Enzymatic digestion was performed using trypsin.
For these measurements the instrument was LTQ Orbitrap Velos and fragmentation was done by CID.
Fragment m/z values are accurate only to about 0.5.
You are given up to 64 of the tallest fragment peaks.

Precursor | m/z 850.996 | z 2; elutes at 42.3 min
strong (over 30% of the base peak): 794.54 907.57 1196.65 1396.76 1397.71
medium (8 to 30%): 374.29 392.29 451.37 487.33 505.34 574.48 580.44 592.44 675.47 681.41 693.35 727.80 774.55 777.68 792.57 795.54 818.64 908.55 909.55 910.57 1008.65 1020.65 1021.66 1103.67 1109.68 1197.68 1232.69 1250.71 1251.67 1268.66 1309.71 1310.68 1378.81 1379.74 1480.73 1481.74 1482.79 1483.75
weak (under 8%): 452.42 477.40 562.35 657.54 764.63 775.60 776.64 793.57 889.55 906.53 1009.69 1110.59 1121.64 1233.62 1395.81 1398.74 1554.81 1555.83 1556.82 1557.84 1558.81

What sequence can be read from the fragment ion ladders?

With a charge of 2+, the precursor at m/z 850.996 amounts to 1699.977 Da as a neutral molecule.

Starting from water plus a proton (19.018), the y series reads from the C-terminus:
y1 451.37: +432.35 = K(+304.21)
y2 580.44: +129.07 = E
y3 681.41: +100.97 = T
y4 794.54: +113.13 = L/I
y5 909.55: +115.01 = D
y6 1008.65: +99.10 = V
y7 1109.68: +101.03 = T
y8 1196.65: +86.97 = S
y9 1309.71: +113.06 = L/I
Final y -> MH+: 391.27 = S with the terminal +304.21

b series, N-terminal end first, starting from the mass of a proton (1.007):
b1 392.29: +391.28 = S with the terminal +304.21
b2 505.34: +113.05 = L/I
b3 592.44: +87.10 = S
b4 693.35: +100.91 = T
b5 792.57: +99.22 = V
b6 907.57: +115.00 = D
b7 1020.65: +113.08 = L/I
b8 1121.64: +100.99 = T
b9 1250.71: +129.07 = E
Last b -> MH+ - H2O (whole peptide): 432.26 = K(+304.21)

Record: peptide [iTRAQ8plex]-SISTVDLTEK[iTRAQ8plex], matched; mass 1699.982 Da, calculated. These steps cannot tell L from I.

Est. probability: 99%
Peak assignments: 451.37 = y1+ +K[iTRAQ8plex]; 580.44 = y2+ +E; 681.41 = y3+ +T; 794.54 = y4+ +L; 909.55 = y5+ +D; 1008.65 = y6+ +V; 1109.68 = y7+ +T; 1196.65 = y8+ +S; 1309.71 = y9+ +I; 392.29 = b1+ +[iTRAQ8plex]-S; 505.34 = b2+ +I; 592.44 = b3+ +S; 693.35 = b4+ +T; 792.57 = b5+ +V; 907.57 = b6+ +D; 1020.65 = b7+ +L; 1121.64 = b8+ +T; 1250.71 = b9+ +E; 562.35 = y2-H2O+; 487.33 = b2-H2O+; 574.48 = b3-H2O+; 675.47 = b4-H2O+; 774.55 = b5-H2O+; 889.55 = b6-H2O+; 1103.67 = b8-H2O+; 1232.69 = b9-H2O+; 477.40 = a2+; 452.42 = y1+ isotope; 775.60 = b5-H2O+ isotope; 793.57 = b5+ isotope; 795.54 = y4+ isotope; 908.55 = b6+ isotope; 910.57 = y5+ isotope; 1009.69 = y6+ isotope; 1021.66 = b7+ isotope; 1110.59 = y7+ isotope; 1197.68 = y8+ isotope; 1233.62 = b9-H2O+ isotope; 1251.67 = b9+ isotope; 1310.68 = y9+ isotope